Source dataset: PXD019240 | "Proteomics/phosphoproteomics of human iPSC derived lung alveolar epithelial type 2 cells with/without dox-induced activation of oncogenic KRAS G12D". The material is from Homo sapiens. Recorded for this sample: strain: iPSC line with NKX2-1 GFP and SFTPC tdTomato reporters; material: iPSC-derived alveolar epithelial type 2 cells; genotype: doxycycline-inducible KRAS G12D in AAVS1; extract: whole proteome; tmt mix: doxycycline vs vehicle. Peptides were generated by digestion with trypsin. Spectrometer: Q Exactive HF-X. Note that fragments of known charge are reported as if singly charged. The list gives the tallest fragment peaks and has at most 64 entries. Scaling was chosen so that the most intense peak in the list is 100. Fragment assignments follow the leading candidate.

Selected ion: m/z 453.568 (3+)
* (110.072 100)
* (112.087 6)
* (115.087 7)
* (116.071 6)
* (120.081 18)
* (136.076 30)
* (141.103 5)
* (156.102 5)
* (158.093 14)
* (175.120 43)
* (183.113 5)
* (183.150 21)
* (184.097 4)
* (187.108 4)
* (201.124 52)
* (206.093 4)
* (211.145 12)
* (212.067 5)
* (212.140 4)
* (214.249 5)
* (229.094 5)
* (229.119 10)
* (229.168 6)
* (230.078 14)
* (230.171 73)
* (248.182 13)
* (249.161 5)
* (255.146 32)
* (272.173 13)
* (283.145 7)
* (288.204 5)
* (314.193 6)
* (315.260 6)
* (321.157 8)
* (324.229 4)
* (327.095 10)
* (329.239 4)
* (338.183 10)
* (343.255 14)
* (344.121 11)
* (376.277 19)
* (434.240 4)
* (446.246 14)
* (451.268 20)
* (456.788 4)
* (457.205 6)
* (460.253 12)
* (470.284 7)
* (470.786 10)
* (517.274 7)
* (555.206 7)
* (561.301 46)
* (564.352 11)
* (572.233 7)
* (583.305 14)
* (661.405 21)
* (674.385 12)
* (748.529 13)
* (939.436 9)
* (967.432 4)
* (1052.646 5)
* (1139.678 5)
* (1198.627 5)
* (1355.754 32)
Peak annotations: 175.120 (y1), 272.173 (y2), 460.253 (y4), 561.301 (y5), 674.385 (y6), 229.119 (b2), 572.233 (b5), 158.093 (y1-17), 255.146 (y2-17), 555.206 (b5-17), 201.124 (a2), 344.121 (internal DNN), 457.205 (internal IDNN), 112.087 (immonium R-17)
Likeliest peptide: DIDNNLITSTPR
P(correct): 0.99
Modifications: none | Elemental formula: C56H95N17O22 | Bonds covered: 7 of 11 | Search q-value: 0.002 | Source protein: CTD small phosphatase-like protein 2 (CTDSPL2, Q05D32) | Species: Homo sapiens